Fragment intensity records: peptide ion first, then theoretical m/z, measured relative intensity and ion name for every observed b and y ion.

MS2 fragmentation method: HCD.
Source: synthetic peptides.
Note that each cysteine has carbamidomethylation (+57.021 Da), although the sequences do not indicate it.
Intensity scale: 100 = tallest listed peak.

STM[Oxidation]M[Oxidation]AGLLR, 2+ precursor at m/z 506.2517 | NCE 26
175.119   12 <y1>, 189.087   16 <b2>, 288.203   11 <y2>, 336.122   8 <b3>,
338.694   1 <y6++>, 401.287   5 <y3>, 412.212   100 <y7++>, 458.309   37 <y4>,
462.736   29 <y8++>, 483.158   7 <b4>, 529.346   31 <y5>, 554.195   7 <b5>,
611.216   2 <b6>, 676.381   46 <y6>, 724.300   3 <b7>, 823.416   35 <y7>,
837.384   2 <b8>, 924.464   1 <y8>

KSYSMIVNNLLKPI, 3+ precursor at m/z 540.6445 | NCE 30
132.102   18 <y1>, 229.155   100 <y2>, 357.250   26 <y3>, 470.334   25 <y4>,
519.258   8 <b9++>, 583.418   8 <y5>, 597.270   43 <b5>, 697.461   7 <y6>,
710.354   50 <b6>, 809.423   15 <b7>, 811.504   11 <y7>, 923.466   12 <b8>,
1037.508   16 <b9>

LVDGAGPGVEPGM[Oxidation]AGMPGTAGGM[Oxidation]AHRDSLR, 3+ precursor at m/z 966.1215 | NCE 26
175.119   5 <y1>, 213.160   9 <b2>, 328.187   5 <b3>, 375.235   6 <y3>,
385.208   5 <b4>, 456.245   10 <b5>, 513.267   10 <b6>, 667.341   4 <b8>,
721.352   11 <y14++>, 766.409   11 <b9>, 815.383   9 <y16++>, 895.452   18 <b10>,
924.419   3 <y18++>, 952.930   4 <y19++>, 1001.456   100 <y20++>, 1065.978   58 <y21++>,
1115.512   9 <y22++>, 1144.022   8 <y23++>, 1192.549   40 <y24++>, 1221.060   39 <y25++>,
1256.578   6 <y26++>, 1285.089   5 <y27++>, 1342.602   13 <y28++>

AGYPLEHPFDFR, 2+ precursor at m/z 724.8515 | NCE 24
175.119   5 <y1>, 292.129   6 <b3>, 322.187   79 <y2>, 389.182   4 <b4>,
409.701   2 <y6++>, 474.222   2 <y7++>, 502.266   3 <b5>, 579.291   100 <y9++>,
631.309   7 <b6>, 660.822   12 <y10++>, 681.336   28 <y5>, 689.333   2 <y11++>,
768.367   20 <b7>, 818.394   24 <y6>, 947.437   12 <y7>, 1060.521   5 <y8>,
1127.516   35 <b10>, 1157.574   20 <y9>

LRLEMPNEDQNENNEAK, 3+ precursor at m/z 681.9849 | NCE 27
147.113   17 <y1>, 218.150   12 <y2>, 347.193   5 <y3>, 461.235   5 <y4>,
492.253   7 <b8++>, 512.319   25 <b4>, 575.278   18 <y5>, 613.795   5 <b10++>,
643.360   100 <b5>, 701.297   11 <y12++>, 704.321   24 <y6>, 792.360   4 <b13++>,
818.364   28 <y7>, 854.455   24 <b7>, 946.422   12 <y8>, 983.498   9 <b8>,
1061.449   14 <y9>, 1226.583   7 <b10>

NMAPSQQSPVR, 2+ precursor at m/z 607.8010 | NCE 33
175.119   3 <y1>, 246.091   49 <b2>, 274.187   1 <y2>, 317.128   28 <b3>,
357.698   1 <y6++>, 371.240   4 <y3>, 401.214   1 <y7++>, 414.181   1 <b4>,
449.741   27 <y8++>, 458.272   6 <y4>, 485.259   10 <y9++>, 586.331   6 <y5>,
629.271   1 <b6>, 714.389   5 <y6>, 801.421   11 <y7>, 898.474   100 <y8>,
969.511   24 <y9>

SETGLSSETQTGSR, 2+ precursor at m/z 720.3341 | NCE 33
175.119   5 <y1>, 217.082   39 <b2>, 262.151   3 <y2>, 318.130   8 <b3>,
319.172   10 <y3>, 375.151   13 <b4>, 420.220   14 <y4>, 476.720   1 <y9++>,
488.235   8 <b5>, 533.262   3 <y10++>, 548.279   9 <y5>, 561.773   2 <y11++>,
575.267   4 <b6>, 612.297   8 <y12++>, 649.326   26 <y6>, 662.299   1 <b7>,
778.369   22 <y7>, 865.401   58 <y8>, 952.433   100 <y9>, 1065.517   13 <y10>,
1122.539   23 <y11>, 1223.586   13 <y12>

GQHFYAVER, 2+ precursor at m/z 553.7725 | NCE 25
175.119   5 <y1>, 186.087   8 <b2>, 304.162   2 <y2>, 323.146   21 <b3>,
403.230   3 <y3>, 461.233   100 <y7++>, 470.215   11 <b4>, 474.267   9 <y4>,
525.262   1 <y8++>, 633.278   4 <b5>, 637.330   27 <y5>, 704.315   2 <b6>,
784.399   35 <y6>, 803.383   2 <b7>, 921.458   17 <y7>, 932.426   2 <b8>

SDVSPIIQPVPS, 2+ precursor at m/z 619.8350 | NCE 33
106.050   4 <y1>, 203.066   5 <b2>, 203.103   100 <y2>, 302.135   6 <b3>,
302.171   2 <y3>, 389.167   7 <b4>, 399.224   4 <y4>, 486.219   4 <b5>,
527.282   3 <y5>, 599.304   8 <b6>, 712.388   6 <b7>, 840.446   6 <b8>,
850.503   2 <y8>, 1036.567   2 <b10>

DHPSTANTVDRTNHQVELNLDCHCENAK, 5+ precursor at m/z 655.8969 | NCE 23
147.113   4 <y1>, 218.150   2 <y2>, 253.093   100 <b2>, 350.146   2 <b3>,
379.666   3 <y6++>, 412.680   3 <b8++>, 459.681   38 <y7++>, 461.235   4 <y4>,
516.238   7 <b14+++>, 558.924   18 <b15+++>, 577.259   2 <y14+++>, 591.947   9 <b16+++>,
609.263   2 <b6>, 621.266   9 <y5>, 630.758   5 <y10++>, 634.961   6 <b17+++>,
648.302   6 <b12++>, 672.656   2 <b18+++>, 687.300   9 <y11++>, 705.324   9 <b13++>,
710.670   5 <b19+++>, 746.676   3 <y18+++>, 751.822   18 <y12++>, 758.325   5 <y6>,
773.853   12 <b14++>, 785.018   5 <y19+++>, 786.707   13 <b21+++>, 801.356   27 <y13++>,
818.041   8 <y20+++>, 851.724   5 <y21+++>, 865.385   8 <y14++>, 889.738   3 <y22+++>,
913.417   3 <y23+++>, 918.356   2 <y7>, 947.100   5 <y24+++>, 976.110   4 <y25+++>,
1033.383   5 <y8>

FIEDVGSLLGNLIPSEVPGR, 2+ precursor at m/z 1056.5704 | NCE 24
175.119   1 <y1>, 232.140   1 <y2>, 261.160   3 <b2>, 329.193   40 <y3>,
390.202   2 <b3>, 428.262   9 <y4>, 505.229   5 <b4>, 557.304   1 <y5>,
604.298   5 <b5>, 644.336   2 <y6>, 661.319   2 <b6>, 741.389   100 <y7>,
748.351   3 <b7>, 754.925   1 <y15++>, 804.459   1 <y16++>, 854.473   11 <y8>,
861.435   6 <b8>, 861.973   1 <y17++>, 926.494   1 <y18++>, 967.557   4 <y9>,
974.519   7 <b9>, 1031.541   1 <b10>, 1081.600   4 <y10>, 1138.621   19 <y11>,
1145.584   2 <b11>, 1251.706   12 <y12>, 1258.668   7 <b12>, 1364.790   3 <y13>,
1371.752   13 <b13>, 1451.822   3 <y14>, 1508.843   8 <y15>, 1607.911   1 <y16>,
1684.879   1 <b16>, 1722.938   1 <y17>, 1783.948   2 <b17>

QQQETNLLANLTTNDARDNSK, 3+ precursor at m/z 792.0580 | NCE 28
147.113   6 <y1>, 234.145   8 <y2>, 257.124   40 <b2>, 345.680   10 <y6++>,
348.188   12 <y3>, 385.183   7 <b3>, 403.194   2 <y7++>, 460.215   4 <y8++>,
463.215   5 <y4>, 510.739   11 <y9++>, 514.226   3 <b4>, 561.263   22 <y10++>,
615.273   2 <b5>, 617.805   16 <y11++>, 619.316   6 <y5>, 674.826   44 <y12++>,
690.353   18 <y6>, 710.345   99 <y13++>, 729.316   4 <b6>, 766.887   100 <y14++>,
805.380   7 <y7>, 823.429   43 <y15++>, 842.400   5 <b7>, 880.450   65 <y16++>,
919.423   12 <y8>, 930.974   89 <y17++>, 955.484   2 <b8>, 956.480   2 <b17++>,
995.495   56 <y18++>, 1020.470   26 <y9>, 1059.525   49 <y19++>, 1114.531   2 <b20++>,
1121.518   37 <y10>, 1123.554   9 <y20++>, 1234.602   8 <y11>, 1348.645   14 <y12>,
1419.682   14 <y13>, 1532.766   3 <y14>